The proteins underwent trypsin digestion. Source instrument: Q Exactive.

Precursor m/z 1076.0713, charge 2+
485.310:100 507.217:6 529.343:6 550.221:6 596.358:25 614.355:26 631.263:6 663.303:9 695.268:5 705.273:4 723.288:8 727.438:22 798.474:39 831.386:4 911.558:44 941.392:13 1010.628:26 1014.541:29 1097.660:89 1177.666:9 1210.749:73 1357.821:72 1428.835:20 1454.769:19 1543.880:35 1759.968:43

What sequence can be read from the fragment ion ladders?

The precursor ion (m/z 1076.0713, charge 2+) has a neutral mass of 2150.128 Da.

In the y series, reading runs from the C-terminus and begins at water plus a proton (19.018):
y ion 485.310: +466.292 = a gap that this step does not resolve
y ion 614.355: +129.045 = E
y ion 727.438: +113.083 = L/I
y ion 798.474: +71.036 = A
y ion 911.558: +113.084 = L/I
y ion 1010.628: +99.070 = V
y ion 1097.660: +87.032 = S
y ion 1210.749: +113.089 = L/I
y ion 1357.821: +147.072 = F
y ion 1543.880: +186.059 = tentatively A + D, or E + G, order unknown
y ion 1759.968: +216.088 = tentatively D + T, or E + S, order unknown
What remains between the final y ion and the whole peptide (MH+)? 391.17 = a gap that this step does not resolve

Take a proton (1.007) as the start and read the b series from the N-terminus:
b ion 507.217: +506.210 = a gap that this step does not resolve
b ion 723.288: +216.071 = tentatively D + T, or E + S, order unknown
b ion 941.392: +218.104 = tentatively A + F, order unknown

Across the two ladders, b 507.217 to the complement of y 1759.968: 115.04 = D
Across the two ladders, b 507.217 to the complement of y 1543.880: 101.05 = T
Across the two ladders, b 723.288 to the complement of y 1543.880: 115.03 = D
Across the two ladders, b 723.288 to the complement of y 1357.821: 71.03 = A

Result: [gap 391.17]DTDAFLSVLALE[gap 466.292], incomplete where a mass is shown. Each L may be isoleucine.

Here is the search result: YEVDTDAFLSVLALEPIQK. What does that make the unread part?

- YEV: calculated 391.174, observed 391.17
- PIQK: calculated 466.290, observed 466.292
The peptide's calculated mass is 2150.115 Da.

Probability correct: 99%
Assignments: y4 (485.310), b4 (507.217), y5 (614.355), b6-H2O (705.273), b6 (723.288), y6 (727.438), y7 (798.474), y8 (911.558), b8 (941.392), y9 (1010.628), y10 (1097.660), y11 (1210.749), y12 (1357.821), y13 (1428.835), y14 (1543.880), y16 (1759.968)